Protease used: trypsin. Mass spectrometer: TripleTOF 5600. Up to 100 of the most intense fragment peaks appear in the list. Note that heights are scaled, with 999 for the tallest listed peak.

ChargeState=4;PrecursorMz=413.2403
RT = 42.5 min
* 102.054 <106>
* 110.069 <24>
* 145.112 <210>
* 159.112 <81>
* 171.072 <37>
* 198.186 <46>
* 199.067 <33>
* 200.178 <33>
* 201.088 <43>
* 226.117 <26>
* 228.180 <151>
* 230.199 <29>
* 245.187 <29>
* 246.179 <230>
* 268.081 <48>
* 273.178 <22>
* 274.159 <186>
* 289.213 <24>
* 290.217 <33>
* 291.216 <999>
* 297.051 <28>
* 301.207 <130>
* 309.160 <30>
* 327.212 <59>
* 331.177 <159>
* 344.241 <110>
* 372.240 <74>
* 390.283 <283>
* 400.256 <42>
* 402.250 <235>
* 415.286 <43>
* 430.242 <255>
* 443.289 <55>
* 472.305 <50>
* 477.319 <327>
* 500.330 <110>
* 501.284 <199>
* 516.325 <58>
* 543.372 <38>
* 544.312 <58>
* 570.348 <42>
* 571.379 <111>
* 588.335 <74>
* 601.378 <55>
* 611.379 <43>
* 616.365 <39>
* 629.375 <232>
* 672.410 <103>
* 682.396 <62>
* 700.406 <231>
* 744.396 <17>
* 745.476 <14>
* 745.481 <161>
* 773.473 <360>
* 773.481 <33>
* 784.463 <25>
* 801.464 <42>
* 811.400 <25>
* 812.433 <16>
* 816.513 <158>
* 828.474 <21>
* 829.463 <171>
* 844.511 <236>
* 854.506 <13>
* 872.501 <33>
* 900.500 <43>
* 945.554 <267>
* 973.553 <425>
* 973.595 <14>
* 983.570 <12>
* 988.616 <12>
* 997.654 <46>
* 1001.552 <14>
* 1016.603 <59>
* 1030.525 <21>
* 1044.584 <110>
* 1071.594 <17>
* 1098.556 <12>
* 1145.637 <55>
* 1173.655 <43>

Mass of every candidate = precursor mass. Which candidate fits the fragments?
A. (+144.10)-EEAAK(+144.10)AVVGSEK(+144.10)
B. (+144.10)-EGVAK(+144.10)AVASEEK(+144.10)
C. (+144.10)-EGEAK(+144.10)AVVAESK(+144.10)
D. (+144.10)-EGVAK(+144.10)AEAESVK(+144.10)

Answer D: (+144.10)-EGVAK(+144.10)AEAESVK(+144.10). Looking at matched b and y ions, we get 1 for A, 6 for B, 3 for C and 11 for D.

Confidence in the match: 0.99
Assigned peaks: 291.216 is y1, 973.553 is b7, 773.473 is b5, 477.319 is y3, 390.283 is y2, 430.242 is b3, 844.511 is b6, 402.250 is a3, 501.284 is b4, 745.481 is a5, 331.177 is b2, 816.513 is a6, 1044.584 is b8, 344.241 is AK(+144.10) internal, 500.330 is GVAK(+144.10) internal, 102.054 is imm E, 1016.603 is a8, 1145.637 is a9, 201.088 is AE internal, 1173.655 is b9